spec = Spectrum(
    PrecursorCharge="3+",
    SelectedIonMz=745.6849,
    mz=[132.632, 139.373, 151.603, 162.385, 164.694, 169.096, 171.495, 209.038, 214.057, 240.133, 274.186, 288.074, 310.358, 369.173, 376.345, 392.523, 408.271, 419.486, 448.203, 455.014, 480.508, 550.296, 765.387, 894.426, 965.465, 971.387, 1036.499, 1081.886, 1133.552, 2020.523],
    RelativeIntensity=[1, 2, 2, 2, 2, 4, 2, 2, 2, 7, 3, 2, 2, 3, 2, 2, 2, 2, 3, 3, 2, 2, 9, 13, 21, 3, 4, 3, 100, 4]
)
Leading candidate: VGSVDAEEDSIPAAESQFEVR
Confidence: fairly high, 90%
Not ruled out: none in contention
Chemical formula: C94H147N25O38
Error: -0.5 ppm
Explained intensity: 80%
Bonds covered: 7 of 20
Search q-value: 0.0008
Precursor neutral mass: 2234.033 Da
Stretches of unproven order: V1-I11, S16-Q17, F18-E19, V20-R21
Assigned peaks:
* 274.19 = y2 +VR
* 550.30 = y4 +FE
* 765.39 = y6 +SQ
* 894.43 = y7 +E
* 965.47 = y8 +A
* 1036.50 = y9 +A
* 1133.55 = y10 +P
* 971.39 = b10-18
* 169.10 = int PA
* 240.13 = int PAA
* 369.17 = int PAAE

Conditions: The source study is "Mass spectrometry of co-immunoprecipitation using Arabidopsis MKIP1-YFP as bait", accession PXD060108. Derived from Arabidopsis thaliana. Conditions of this sample: strain: Col-0; extract: anti-YFP co-immunoprecipitate. Protein digestion was performed with trypsin. Instrument | Q Exactive. Peaks come from MaxQuant's processed lists, in which most multiply charged fragments are given as 1+.